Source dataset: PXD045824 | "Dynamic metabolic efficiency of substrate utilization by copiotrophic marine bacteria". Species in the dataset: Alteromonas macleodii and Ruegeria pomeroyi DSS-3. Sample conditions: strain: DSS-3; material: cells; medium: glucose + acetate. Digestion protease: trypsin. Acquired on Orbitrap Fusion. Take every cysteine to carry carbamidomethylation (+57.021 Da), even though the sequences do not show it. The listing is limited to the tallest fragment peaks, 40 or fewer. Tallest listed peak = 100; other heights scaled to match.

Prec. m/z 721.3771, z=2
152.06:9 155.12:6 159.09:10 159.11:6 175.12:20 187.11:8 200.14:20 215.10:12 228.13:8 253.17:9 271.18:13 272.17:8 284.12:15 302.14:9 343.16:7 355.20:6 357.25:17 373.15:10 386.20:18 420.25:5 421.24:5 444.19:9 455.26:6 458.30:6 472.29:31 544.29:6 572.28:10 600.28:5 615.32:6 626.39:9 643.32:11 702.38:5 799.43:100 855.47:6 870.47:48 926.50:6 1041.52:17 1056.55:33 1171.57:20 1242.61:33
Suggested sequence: AKADWAPTEPVTR
Confidence: very high, 99%
Other candidates: n/a
PTMs: none; Calculated mass: 1440.7361 Da; Precursor error: +2.4 ppm; Bonds covered: 8 of 12; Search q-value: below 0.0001; Protein's organism: Ruegeria pomeroyi; Measured neutral mass: 1440.740 Da; Residues the ladder does not order: A1-K2, T8-E9, P10-T12
Ions assigned:
799.43 → y7
870.47 → y8
1056.55 → y9
1242.61 → y11
472.29 → y4
200.14 → b2
1171.57 → y10
175.12 → y1
386.20 → b4
271.18 → b3
643.32 → b6
373.15 → ADW internal
572.28 → b5
159.09 → Imm-W
444.19 → ADWA internal
253.17 → b3-H2O
544.29 → a5
455.26 → y4-NH3
702.38 → y6